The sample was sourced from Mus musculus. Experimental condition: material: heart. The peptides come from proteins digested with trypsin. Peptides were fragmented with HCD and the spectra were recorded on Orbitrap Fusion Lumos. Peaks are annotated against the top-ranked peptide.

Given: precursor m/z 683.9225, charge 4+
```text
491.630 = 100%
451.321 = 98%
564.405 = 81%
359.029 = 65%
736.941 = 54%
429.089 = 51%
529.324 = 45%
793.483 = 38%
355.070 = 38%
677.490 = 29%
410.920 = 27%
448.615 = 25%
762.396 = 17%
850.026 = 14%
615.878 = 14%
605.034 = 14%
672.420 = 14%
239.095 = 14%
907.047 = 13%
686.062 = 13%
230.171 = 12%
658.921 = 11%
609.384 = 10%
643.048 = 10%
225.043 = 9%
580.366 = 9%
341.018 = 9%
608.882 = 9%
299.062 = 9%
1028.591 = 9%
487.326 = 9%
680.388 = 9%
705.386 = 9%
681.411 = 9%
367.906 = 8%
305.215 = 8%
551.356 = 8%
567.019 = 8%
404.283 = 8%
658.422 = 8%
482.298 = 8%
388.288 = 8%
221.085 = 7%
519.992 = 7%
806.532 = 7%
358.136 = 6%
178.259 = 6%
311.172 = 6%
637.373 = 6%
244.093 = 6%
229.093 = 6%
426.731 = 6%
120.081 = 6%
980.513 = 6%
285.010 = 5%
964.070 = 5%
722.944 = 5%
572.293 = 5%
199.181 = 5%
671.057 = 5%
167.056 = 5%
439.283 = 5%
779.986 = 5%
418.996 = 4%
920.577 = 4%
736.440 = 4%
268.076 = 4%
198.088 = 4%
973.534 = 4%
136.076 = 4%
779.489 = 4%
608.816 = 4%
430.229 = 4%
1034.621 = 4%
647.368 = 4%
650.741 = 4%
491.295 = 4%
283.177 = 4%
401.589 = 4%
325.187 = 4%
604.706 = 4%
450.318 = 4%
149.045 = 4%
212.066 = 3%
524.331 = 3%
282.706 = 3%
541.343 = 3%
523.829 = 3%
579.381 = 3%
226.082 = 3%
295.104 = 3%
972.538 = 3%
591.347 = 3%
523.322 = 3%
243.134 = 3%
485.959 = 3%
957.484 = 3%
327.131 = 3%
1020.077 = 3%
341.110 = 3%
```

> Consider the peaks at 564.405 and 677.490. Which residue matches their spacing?
It works out to 113.085, which fits leucine or isoleucine (L/I) (residue mass 113.084).

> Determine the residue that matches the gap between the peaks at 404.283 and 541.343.
The distance between the peaks is 137.060, which fits the residue mass of histidine (H), 137.059.

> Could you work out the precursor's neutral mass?
Neutral mass: 2731.661 Da; formula: (m/z − 1.00728) × 4.

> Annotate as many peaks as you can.
451.32,y1+
564.41,y2+
282.71,y2++
677.49,y3+
806.53,y4+
920.58,y5+
1034.62,y6+
404.28,b1+
541.34,b2+
487.33,b3++
551.36,b4++
367.91,b4+++
615.88,b5++
410.92,b5+++
672.42,b6++
448.62,b6+++
736.94,b7++
491.63,b7+++
793.48,b8++
529.32,b8+++
850.03,b9++
567.02,b9+++
907.05,b10++
605.03,b10+++
964.07,b11++
643.05,b11+++
1028.59,b12++
686.06,b12+++
1020.08,b12-NH3++
226.08,int(NE-H2O)
229.09,int(NN)
243.13,int(EL)
244.09,int(NE)
358.14,int(NNE)
305.22,cleaved tag

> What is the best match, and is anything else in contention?
  (tmtpro)-VHK(tmtpro)QELELLNNELLK(tmtpro) - 90%